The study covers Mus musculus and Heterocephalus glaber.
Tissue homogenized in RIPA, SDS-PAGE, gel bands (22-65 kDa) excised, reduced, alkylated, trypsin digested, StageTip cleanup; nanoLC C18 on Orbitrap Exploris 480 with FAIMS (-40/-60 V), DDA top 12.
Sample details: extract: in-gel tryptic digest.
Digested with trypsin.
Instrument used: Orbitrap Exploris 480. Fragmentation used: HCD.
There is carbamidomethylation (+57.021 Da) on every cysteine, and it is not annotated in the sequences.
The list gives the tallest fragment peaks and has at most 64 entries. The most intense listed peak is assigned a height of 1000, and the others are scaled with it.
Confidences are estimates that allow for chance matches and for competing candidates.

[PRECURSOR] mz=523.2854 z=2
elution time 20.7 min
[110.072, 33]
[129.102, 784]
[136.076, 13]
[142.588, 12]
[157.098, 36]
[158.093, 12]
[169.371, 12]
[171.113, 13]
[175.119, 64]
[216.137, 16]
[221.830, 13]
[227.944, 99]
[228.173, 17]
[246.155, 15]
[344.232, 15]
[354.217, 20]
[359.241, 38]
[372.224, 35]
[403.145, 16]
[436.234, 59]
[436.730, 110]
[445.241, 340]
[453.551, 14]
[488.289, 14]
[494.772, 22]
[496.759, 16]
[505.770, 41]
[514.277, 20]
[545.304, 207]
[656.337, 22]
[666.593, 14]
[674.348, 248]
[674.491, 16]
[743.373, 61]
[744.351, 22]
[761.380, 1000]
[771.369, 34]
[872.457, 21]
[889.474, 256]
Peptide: GVKSEGEIAR
Confidence: near certain, 99%
Molecular formula: C43H76N14O16 | Calculated monoisotopic mass: 1044.5564 Da | Intensity explained: 90% | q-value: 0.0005 | Observed mass: 1044.556 Da | Stretches of unproven order: G6-E7
Assignments: 761.380 [y7], 129.102 [a2], 445.241 [y8++], 889.474 [y8], 674.348 [y6], 545.304 [y5], 436.730 [y8-NH3++], 175.119 [y1], 743.373 [y7-H2O], 436.234 [b9++], 359.241 [y3], 157.098 [b2], 372.224 [b4], 494.772 [y9++], 744.351 [y7-NH3], 656.337 [y6-H2O], 354.217 [b4-H2O], 514.277 [prec-H2O++], 228.173 [VK internal], 403.145 [SEGE internal], 344.232 [a4], 246.155 [y2], 158.093 [y1-NH3]